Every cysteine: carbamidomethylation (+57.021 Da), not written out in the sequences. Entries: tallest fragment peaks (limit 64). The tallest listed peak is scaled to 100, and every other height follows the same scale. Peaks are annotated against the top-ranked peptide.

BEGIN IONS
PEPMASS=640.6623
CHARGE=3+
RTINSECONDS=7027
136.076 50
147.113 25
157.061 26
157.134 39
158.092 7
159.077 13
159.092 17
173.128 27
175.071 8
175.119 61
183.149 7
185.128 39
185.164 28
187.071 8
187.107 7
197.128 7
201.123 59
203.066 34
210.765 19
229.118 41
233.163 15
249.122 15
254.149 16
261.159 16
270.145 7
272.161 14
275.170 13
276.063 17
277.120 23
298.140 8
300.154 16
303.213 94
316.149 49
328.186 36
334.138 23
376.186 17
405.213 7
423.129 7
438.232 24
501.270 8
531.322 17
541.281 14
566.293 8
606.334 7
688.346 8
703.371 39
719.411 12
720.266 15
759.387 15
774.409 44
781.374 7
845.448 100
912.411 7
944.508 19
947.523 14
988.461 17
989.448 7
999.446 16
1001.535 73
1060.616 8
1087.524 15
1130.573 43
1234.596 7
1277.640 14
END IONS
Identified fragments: 175.119 (y1 +R), 303.213 (y2 +K), 531.322 (y4 +LD), 703.371 (y6 +GD), 774.409 (y7 +A), 845.448 (y8 +A), 944.508 (y9 +V), 1001.535 (y10 +G), 501.270 (y10 2+), 1130.573 (y11 +E), 1277.640 (y12 +F), 203.066 (b2 +SD), 316.149 (b3 +I), 158.092 (y1-NH3), 298.140 (b3-H2O), 175.071 (a2), 159.077 (int(EG-CO)), 187.071 (int(EG)), 201.123 (int(DI-CO)), 229.118 (int(DI)), 233.163 (int(LF-CO)), 249.122 (int(FE-CO)), 261.159 (int(LF)), 277.120 (int(FE)), 328.186 (int(DIV)), 334.138 (int(FEG)), 376.186 (int(DLF))
Shortlist: {"SDIVDLFEGVAAGDLDKR": "almost certain"}
Mods: none | Elemental formula: C83H134N22O30 | Mass error: +0.8 ppm | Explained intensity: 60% | Bond coverage: 12 of 17

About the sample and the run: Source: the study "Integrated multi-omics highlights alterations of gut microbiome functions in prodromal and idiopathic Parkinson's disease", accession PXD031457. Sample conditions: organism: human gut metagenome; material: feces. Protein digestion was performed with trypsin. Analysis was carried out on Q Exactive HF.